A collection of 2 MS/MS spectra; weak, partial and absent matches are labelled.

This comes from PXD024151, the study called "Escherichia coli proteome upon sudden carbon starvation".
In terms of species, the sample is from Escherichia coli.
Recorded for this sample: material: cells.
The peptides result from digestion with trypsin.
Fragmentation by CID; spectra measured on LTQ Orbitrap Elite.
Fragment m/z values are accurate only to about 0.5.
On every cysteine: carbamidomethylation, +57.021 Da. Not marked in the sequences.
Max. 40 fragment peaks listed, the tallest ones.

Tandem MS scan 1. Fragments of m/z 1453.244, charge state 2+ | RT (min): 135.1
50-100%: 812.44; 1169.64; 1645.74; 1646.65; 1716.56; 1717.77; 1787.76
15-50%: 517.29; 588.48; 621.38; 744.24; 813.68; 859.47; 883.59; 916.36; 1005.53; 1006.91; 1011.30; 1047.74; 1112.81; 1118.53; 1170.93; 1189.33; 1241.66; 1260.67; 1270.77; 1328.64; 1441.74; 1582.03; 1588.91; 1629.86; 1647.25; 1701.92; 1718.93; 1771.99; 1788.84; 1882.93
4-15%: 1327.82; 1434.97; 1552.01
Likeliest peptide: AALEGADMVFIAAGM(ox)GGGTGTGAAPVVAEVAK (high)
Formula: C125H205N33O42S2
Bond coverage: 14 of 31
Identified fragments: y_5 at 517.29, y_8 at 812.44, y_9 at 883.59, y_11 at 1011.30, y_12 at 1112.81, y_13 at 1169.64, y_14 at 1270.77, y_15 at 1327.82, y_17 at 1441.74, y_18 at 1588.91, y_19 at 1645.74, y_20 at 1716.56, y_21 at 1787.76, b_10 at 1005.53, b_11 at 1118.53, b_12 at 1189.33, b_13 at 1260.67, y_22-H2O at 1882.93, y_19 iso1 at 1646.65, y_21 iso1 at 1788.84

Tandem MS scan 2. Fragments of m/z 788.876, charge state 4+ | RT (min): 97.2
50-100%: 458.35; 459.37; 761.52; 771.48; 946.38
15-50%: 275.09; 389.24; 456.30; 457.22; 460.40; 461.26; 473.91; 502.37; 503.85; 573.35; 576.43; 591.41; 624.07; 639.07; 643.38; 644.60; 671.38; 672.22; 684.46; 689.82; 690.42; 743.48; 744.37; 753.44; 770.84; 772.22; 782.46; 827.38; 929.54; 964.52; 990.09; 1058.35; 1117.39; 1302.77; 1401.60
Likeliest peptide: NMQGSSGGEVTVEM(ox)NAAPGTDLTKLLNDMR (very low); or NMQGSSGGEVTVEMNAAPGTDLTKLLNDM(ox)R (very low); or NM(ox)QGSSGGEVTVEMNAAPGTDLTKLLNDMR (very low)
Identified fragments for the leading candidate: y_6 at 761.52, b_13 2+ at 639.07, y_6-H2O at 743.48, y_11-NH3 at 1302.77, y_6-H2O iso1 at 744.37